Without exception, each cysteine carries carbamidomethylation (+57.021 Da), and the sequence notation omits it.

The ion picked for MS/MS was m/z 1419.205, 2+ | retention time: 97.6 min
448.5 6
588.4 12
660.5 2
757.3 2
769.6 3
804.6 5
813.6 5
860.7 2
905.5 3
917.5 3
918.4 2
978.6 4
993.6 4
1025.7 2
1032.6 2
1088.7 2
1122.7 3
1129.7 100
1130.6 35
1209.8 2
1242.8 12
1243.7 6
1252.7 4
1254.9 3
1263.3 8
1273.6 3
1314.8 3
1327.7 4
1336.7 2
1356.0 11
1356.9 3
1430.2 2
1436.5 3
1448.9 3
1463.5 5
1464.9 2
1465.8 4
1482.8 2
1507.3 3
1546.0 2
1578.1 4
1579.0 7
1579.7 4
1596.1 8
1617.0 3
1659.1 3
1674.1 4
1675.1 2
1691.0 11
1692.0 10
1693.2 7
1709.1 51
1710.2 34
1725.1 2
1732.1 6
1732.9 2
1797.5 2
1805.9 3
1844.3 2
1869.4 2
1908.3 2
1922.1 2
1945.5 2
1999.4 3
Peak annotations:
- 588.4: y5
- 804.6: y7
- 1129.7: y10
- 1242.8: y11
- 1356.0: y12
- 1617.0: y14
- 1732.1: y15
- 978.6: b9
- 1482.8: b13
- 1596.1: b14
- 1709.1: b15
- 1805.9: b16
- 813.6: b8-H2O
- 1088.7: b10-H2O
- 1464.9: b13-H2O
- 1465.8: b13-NH3
- 1579.0: b14-NH3
- 1691.0: b15-H2O
- 1130.6: y10 13C
- 1243.7: y11 13C
- 1356.9: y12 13C
- 1710.2: b15 13C
- 1732.9: y15 13C
Sequence: EVFAPSSIFQDNFLIPDISEPGTWK (prob. 90%)
PTMs: none | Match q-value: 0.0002 | Neutral mass: 2836.395 Da | Order taken from the database: E1-F9, N12-F13, D17-I18, S19-E20, P21-K25

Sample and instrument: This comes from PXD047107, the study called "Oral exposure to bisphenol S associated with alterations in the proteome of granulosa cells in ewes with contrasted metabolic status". Species of origin: Ovis aries. Sample conditions: strain: Ile-de-France; material: granulosa cells from preovulatory follicles; fraction: gel band 1. The proteins were cleaved with trypsin. Acquired on LTQ Orbitrap Velos. Fragment masses are of low resolution, good to about 0.5 m/z.